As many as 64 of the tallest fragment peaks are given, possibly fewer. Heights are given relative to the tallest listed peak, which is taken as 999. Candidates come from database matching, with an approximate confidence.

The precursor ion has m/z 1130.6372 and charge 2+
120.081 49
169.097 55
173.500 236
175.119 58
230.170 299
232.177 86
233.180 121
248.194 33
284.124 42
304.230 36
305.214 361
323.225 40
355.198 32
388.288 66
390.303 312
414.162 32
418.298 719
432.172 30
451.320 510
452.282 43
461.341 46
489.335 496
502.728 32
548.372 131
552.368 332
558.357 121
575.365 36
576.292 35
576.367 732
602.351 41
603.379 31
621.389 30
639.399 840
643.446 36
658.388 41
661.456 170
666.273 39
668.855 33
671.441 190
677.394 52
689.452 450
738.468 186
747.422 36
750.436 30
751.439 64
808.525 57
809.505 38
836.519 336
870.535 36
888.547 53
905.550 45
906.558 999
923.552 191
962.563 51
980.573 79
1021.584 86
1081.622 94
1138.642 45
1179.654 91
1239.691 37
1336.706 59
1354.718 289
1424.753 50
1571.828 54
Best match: (tmtpro)-LASIFSGTGTDPAVSTK(tmtpro)
Chance of being right: 0.99
Runners-up: n/a
Mods: a TMTpro tag on the N-terminus and a TMTpro tag on K17; Molecular formula: C88[13C]14H168N20[15N]4O32; Precursor mass error: -0.4 ppm; Backbone bonds with an ion: 16 of 16; Precursor neutral mass: 2259.260 Da; Residues whose order the peaks leave open: none
Marked peaks:
y(1) 451.320
y(2) 552.368
y(3) 639.399
y(4) 738.468
y(5) 809.505
y(6) 906.558
y(7) 1021.584
y(9) 1179.654
y(12) 1424.753
y(13) 1571.828
b(1) 418.298
b(2) 489.335
b(3) 576.367
b(4) 689.452
b(5) 836.519
b(6) 923.552
b(7) 980.573
b(8) 1081.622
b(9) 1138.642
b(10) 1239.691
b(11) 1354.718
y(3)-H2O 621.389
y(6)-H2O 888.547
b(3)-H2O 558.357
b(4)-H2O 671.441
b(6)-H2O 905.550
b(7)-H2O 962.563
b(11)-H2O 1336.706
a(1) 390.303
a(2) 461.341
a(3) 548.372
a(4) 661.456
a(5) 808.525
int. PA 169.097
int. DPA 284.124
int. PAVS 355.198
immonium F 120.081
cleaved tag 305.214

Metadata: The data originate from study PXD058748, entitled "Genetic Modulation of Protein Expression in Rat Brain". Organism(s): Rattus norvegicus. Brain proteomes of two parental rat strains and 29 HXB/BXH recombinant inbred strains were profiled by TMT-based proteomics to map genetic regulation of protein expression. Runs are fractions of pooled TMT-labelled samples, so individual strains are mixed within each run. Digestion: trypsin. MS instrument: Orbitrap Fusion | fragmentation: HCD.